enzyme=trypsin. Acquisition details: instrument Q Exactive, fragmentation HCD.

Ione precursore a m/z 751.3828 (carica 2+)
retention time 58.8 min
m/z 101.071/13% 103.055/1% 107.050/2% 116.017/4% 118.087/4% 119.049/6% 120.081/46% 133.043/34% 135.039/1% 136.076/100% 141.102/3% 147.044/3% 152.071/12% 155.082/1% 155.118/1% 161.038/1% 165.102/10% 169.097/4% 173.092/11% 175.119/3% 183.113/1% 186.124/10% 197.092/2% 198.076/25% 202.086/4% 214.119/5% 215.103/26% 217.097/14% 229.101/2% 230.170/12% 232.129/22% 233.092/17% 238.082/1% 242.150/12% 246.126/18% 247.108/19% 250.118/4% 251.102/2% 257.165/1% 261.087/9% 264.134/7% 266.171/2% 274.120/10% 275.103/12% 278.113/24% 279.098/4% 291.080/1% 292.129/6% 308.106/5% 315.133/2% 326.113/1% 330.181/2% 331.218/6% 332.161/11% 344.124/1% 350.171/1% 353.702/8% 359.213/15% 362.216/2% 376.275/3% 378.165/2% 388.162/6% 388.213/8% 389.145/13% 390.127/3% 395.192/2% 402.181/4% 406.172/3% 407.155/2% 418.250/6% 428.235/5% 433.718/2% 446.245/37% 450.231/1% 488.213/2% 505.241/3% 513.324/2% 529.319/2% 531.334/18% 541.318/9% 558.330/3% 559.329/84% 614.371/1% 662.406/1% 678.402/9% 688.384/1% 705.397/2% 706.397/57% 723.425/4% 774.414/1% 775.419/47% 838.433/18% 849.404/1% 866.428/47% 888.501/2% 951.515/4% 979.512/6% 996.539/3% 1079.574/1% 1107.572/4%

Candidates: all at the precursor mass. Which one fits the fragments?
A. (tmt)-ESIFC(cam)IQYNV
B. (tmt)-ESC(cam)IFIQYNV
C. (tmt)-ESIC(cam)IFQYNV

A
Matching b and y ions: 10 for A, 8 for B and 8 for C.

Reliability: firm
Assignments: 118.087 (y(1)), 232.129 (y(2)), 395.192 (y(3)), 359.213 (b(1)), 446.245 (b(2)), 559.329 (b(3)), 706.397 (b(4)), 866.428 (b(5)), 979.512 (b(6)), 1107.572 (b(7)), 214.119 (y(2)-H2O), 215.103 (y(2)-NH3), 378.165 (y(3)-NH3), 505.241 (y(4)-H2O), 428.235 (b(2)-H2O), 541.318 (b(3)-H2O), 688.384 (b(4)-H2O), 331.218 (a(1)), 418.250 (a(2)), 531.334 (a(3)), 678.402 (a(4)), 838.433 (a(5)), 951.515 (a(6)), 1079.574 (a(7)), 242.150 (int(IQ)), 246.126 (int(C(cam)I-CO)), 250.118 (int(YN-CO)), 264.134 (int(QY-CO)), 274.120 (int(C(cam)I)), 278.113 (int(YN)), 292.129 (int(QY)), 308.106 (int(FC(cam))), 402.181 (int(C(cam)IQ)), 406.172 (int(QYN)), 101.071 (immonium Q), 120.081 (immonium F), 133.043 (immonium C(cam)), 136.076 (immonium Y), 230.170 (whole tag)